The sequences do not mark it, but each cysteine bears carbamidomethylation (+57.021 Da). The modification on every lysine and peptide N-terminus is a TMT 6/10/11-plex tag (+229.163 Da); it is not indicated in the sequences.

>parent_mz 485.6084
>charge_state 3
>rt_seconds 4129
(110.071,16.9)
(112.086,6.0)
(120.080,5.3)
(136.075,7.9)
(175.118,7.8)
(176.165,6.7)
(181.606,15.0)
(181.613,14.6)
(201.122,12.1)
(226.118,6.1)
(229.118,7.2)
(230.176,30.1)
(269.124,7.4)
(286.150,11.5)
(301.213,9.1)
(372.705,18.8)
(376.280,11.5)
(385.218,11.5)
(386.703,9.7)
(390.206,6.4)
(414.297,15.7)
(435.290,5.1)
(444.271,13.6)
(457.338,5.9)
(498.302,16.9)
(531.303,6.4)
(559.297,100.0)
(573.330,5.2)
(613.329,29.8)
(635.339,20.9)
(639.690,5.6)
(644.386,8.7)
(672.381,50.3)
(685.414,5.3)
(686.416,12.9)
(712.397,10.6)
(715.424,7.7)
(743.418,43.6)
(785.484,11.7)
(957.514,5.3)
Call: VDDLAVDLVE(-h2o)R - high, 90%
PTMs: dehydration on E10; Calculated mass: 1453.7979 Da; Precursor error: +3.7 ppm; Intensity explained: 56%; Taxon: Escherichia coli; Measured neutral mass: 1453.803 Da; Order taken from the database: V1-D2
Peak assignments:
112.086	imm R-NH3
175.118	y1
201.122	internal DL-CO
229.118	internal DL
269.124	y2-NH3
286.150	y2
385.218	y3
444.271	b2
498.302	y4
531.303	a3
559.297	b3
613.329	y5
672.381	b4
712.397	y6
743.418	b5
957.514	b7

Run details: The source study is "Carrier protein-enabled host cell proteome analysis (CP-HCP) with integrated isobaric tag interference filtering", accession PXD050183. The specimen is from Escherichia coli. Sample details: strain: DH5-alpha; material: cell lysate digest; medium: LB broth. Digestion was done with trypsin. Instrument = Orbitrap Fusion; fragmentation = HCD.